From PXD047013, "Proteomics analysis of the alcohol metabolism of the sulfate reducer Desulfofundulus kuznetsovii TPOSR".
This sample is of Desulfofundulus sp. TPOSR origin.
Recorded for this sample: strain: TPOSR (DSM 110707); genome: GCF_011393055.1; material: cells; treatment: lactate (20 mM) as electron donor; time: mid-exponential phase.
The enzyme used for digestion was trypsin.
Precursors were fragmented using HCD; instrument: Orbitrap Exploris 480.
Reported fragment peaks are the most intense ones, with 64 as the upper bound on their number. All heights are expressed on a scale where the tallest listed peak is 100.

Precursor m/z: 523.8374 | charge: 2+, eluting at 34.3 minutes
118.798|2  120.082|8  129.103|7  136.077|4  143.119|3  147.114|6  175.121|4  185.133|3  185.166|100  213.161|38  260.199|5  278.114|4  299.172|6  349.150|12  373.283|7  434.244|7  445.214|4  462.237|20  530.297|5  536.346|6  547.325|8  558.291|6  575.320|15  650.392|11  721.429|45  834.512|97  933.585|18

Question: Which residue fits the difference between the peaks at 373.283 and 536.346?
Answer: The separation is 163.063, consistent with tyrosine (Y) at residue mass 163.063.

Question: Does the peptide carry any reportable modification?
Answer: No, nothing to report.

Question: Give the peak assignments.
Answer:
147.114	y1
260.199	y2
373.283	y3
536.346	y4
650.392	y5
721.429	y6
834.512	y7
933.585	y8
213.161	b2
129.103	y1-H2O
185.166	a2
278.114	internal-NY
299.172	internal-IAN
349.150	internal-ANY
462.237	internal-IANY
136.077	Imm-Y

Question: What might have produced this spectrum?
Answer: IVIANYLLK
Confidence in the match: 0.99
Could also be: none close

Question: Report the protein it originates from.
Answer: Acyl-CoA dehydrogenase (GFC01_15875, A0A6N7IUG0, Desulfofundulus thermobenzoicus), residues 373 to 381; number of other genes with the same peptide: 1.

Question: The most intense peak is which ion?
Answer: You are looking at a2 at m/z 185.166, which corresponds to the first 2 residues (IV), charge 1+, minus CO.